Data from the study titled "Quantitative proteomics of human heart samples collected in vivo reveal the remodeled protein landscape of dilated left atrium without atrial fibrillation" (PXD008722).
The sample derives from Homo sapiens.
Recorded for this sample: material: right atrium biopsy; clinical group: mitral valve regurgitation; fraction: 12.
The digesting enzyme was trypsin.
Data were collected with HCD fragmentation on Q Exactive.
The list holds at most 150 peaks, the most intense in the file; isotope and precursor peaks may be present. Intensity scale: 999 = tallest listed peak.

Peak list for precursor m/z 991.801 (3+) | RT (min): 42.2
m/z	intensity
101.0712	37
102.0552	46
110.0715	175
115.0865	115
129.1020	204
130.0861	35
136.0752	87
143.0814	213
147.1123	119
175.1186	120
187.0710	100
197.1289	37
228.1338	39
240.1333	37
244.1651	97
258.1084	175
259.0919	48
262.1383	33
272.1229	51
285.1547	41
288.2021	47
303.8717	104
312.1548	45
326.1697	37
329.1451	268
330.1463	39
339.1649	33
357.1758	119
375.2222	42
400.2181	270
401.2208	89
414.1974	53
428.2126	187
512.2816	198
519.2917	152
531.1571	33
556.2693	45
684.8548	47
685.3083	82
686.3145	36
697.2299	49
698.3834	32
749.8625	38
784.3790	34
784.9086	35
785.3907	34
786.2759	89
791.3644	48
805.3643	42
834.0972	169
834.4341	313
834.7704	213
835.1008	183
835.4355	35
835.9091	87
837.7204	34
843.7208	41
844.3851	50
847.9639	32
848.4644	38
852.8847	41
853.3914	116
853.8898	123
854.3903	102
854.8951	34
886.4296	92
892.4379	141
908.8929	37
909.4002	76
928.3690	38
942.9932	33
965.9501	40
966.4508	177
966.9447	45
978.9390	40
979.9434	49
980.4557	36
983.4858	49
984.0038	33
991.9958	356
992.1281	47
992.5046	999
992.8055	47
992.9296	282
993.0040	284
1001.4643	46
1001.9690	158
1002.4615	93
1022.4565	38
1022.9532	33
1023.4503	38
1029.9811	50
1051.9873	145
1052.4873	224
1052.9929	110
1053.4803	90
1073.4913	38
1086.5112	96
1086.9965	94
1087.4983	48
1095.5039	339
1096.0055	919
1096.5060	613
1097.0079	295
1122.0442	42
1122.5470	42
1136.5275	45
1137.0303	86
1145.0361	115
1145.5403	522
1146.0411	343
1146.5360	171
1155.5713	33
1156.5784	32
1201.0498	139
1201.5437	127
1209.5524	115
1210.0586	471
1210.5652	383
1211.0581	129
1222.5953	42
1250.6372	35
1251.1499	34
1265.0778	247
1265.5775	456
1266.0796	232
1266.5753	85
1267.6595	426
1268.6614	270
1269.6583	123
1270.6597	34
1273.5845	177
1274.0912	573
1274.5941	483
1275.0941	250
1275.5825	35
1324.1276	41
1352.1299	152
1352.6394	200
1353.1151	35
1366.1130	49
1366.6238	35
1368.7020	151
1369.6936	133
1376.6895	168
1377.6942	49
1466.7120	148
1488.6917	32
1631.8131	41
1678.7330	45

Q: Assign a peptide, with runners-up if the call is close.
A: AAEGVQEVSTAC[+57.0215]TWN[+0.9840]GRPC[+57.0215]SLSVHIDK (secure, 98%)

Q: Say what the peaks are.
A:
147.11: y1 +K
262.14: y2 +D
375.22: y3 +I
512.28: y4 +H
698.38: y6 +SV
1155.57: y10
1368.70: y12 +GR
684.85: y12++
965.95: y16++
1001.46: y17++ +A
1051.99: y18++ +T
1095.50: y19++ +S
1145.04: y20++ +V
1209.55: y21++ +E
1273.58: y22++ +Q
143.08: b2 +AA
272.12: b3 +E
329.15: b4 +G
428.21: b5 +V
556.27: b6 +Q
685.31: b7 +E
784.38: b8 +V
129.10: y1-H2O
130.09: y1-NH3
1466.71: y13-NH3
1087.00: y19-NH3++
1136.53: y20-NH3++
1201.05: y21-NH3++
1265.08: y22-NH3++
115.09: a2
400.22: a5
258.11: int AEG
285.15: int GVQ
339.16: int VQE-H2O
357.18: int VQE
414.20: int EGVQ
101.07: immonium Q
102.06: immonium E
110.07: immonium H
330.15: b4 M+1
401.22: a5 M+1
686.31: b7 M+1
1052.49: y18++ M+1
1052.99: y18++ M+2
1087.50: y19-NH3++ M+1
1137.03: y20-NH3++ M+1
1156.58: y10 M+1
1201.54: y21-NH3++ M+1
1265.58: y22-NH3++ M+1
1266.08: y22-NH3++ M+2
1266.58: y22-NH3++ M+3
1369.69: y12 M+1